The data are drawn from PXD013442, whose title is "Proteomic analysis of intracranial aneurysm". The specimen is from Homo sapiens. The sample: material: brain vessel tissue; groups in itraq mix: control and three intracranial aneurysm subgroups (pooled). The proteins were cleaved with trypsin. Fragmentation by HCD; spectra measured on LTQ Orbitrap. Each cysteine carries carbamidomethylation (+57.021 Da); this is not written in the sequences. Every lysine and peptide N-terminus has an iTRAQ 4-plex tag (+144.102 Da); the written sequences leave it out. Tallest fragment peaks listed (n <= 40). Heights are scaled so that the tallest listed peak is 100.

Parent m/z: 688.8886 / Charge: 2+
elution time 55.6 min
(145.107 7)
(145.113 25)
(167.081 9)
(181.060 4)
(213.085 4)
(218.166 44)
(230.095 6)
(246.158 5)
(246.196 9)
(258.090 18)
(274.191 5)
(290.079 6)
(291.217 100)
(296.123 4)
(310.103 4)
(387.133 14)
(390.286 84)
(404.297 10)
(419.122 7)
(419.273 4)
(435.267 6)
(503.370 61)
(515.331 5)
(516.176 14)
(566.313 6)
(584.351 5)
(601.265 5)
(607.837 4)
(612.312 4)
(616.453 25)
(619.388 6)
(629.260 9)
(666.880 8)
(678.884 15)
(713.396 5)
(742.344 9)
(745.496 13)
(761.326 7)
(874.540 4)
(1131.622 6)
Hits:
  TPCEEILVK 99%
Modified residues: only the fixed ones
Monoisotopic mass: 1375.7625 Da
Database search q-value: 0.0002
Residues the ladder does not order: P2-C3
Fragment assignments: 291.217: y(1); 390.286: y(2); 503.370: y(3); 218.166: a(1); 616.453: y(4); 258.090: internal PC; 516.176: internal PCEE; 387.133: internal PCE; 745.496: y(5); 629.260: internal PCEEI; 742.344: internal PCEEIL; 761.326: b(5); 419.122: internal CEE; 566.313: y(8)++; 230.095: internal PC-CO; 1131.622: y(8); 290.079: internal CE; 246.158: b(1); 274.191: y(1)-NH3; 874.540: y(6)